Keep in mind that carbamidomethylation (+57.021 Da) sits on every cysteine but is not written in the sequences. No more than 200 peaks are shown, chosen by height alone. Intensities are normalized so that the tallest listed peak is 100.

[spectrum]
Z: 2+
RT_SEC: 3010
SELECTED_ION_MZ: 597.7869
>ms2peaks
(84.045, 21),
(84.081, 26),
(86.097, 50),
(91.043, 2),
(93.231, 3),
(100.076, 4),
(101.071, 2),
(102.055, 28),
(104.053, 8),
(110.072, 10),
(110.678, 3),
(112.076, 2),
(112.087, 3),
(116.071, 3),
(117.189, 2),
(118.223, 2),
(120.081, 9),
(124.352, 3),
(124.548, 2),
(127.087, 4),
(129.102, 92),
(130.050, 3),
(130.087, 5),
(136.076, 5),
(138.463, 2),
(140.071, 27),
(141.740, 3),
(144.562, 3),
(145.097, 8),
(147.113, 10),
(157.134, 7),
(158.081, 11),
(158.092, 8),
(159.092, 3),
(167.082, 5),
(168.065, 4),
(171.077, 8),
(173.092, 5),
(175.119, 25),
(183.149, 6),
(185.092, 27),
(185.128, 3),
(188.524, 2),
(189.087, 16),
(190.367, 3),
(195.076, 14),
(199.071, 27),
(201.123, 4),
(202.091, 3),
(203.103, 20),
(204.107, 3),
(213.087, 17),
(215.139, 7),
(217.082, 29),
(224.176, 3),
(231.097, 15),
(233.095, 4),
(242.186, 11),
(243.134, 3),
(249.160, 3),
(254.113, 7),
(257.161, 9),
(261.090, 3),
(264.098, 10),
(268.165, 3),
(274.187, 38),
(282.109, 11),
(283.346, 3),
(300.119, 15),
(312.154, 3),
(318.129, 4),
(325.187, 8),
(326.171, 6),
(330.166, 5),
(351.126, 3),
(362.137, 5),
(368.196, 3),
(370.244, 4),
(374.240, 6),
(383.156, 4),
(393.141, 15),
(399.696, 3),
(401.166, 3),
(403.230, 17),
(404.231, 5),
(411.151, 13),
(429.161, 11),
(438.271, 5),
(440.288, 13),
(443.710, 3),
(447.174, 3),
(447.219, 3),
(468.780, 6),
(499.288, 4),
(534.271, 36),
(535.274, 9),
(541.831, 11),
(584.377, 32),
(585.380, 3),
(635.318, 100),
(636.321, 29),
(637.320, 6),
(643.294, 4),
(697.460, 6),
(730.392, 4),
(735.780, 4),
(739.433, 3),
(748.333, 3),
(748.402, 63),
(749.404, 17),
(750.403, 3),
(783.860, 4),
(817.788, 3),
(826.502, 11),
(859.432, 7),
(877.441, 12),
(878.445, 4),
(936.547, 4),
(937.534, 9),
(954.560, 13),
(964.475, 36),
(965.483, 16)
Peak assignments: 175.119 y1 +R, 274.187 y2 +V, 403.230 y3 +E, 534.271 y4 +M, 635.318 y5 +T, 748.402 y6 +L, 877.441 y7 +E, 964.475 y8 +S, 231.097 b2 +ET, 318.129 b3 +S, 447.174 b4 +E, 158.092 y1-17, 257.161 y2-17, 730.392 y6-18, 859.432 y7-18, 213.087 b2-18, 300.119 b3-18, 429.161 b4-18, 643.294 b6-18, 102.055 a1, 203.103 a2, 171.077 TS-18 internal, 189.087 TS internal, 199.071 SE-18 internal, 215.139 LT internal, 217.082 SE internal, 233.095 TM internal, 243.134 EL internal, 261.090 ME internal, 312.154 SEL-18 internal, 330.166 SEL internal, 362.137 TME internal, 84.045 E-18 immonium, 86.097 L/I immonium, 104.053 M immonium, 112.087 R-17 immonium, 204.107 a2 isotope, 404.231 y3 isotope, 535.274 y4 isotope, 636.321 y5 isotope, 637.320 y5 2nd isotope, 749.404 y6 isotope, 750.403 y6 2nd isotope, 878.445 y7 isotope, 965.483 y8 isotope
Assignment: ETSELTMEVR
P(correct): 99%
PTMs: none; Error: -0.5 ppm; Explained intensity: 56%; Bond coverage: 8 of 9; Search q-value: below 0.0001; Protein's organism: Dicentrarchus labrax; Order not fixed by the main ion series: E1-T2

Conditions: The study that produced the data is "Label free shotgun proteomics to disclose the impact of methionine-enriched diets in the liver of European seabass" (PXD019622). Origin (species): Dicentrarchus labrax. Experimental condition: material: liver; time: 85 days of feeding. Digestion was done with trypsin. The peptides were measured on Q Exactive.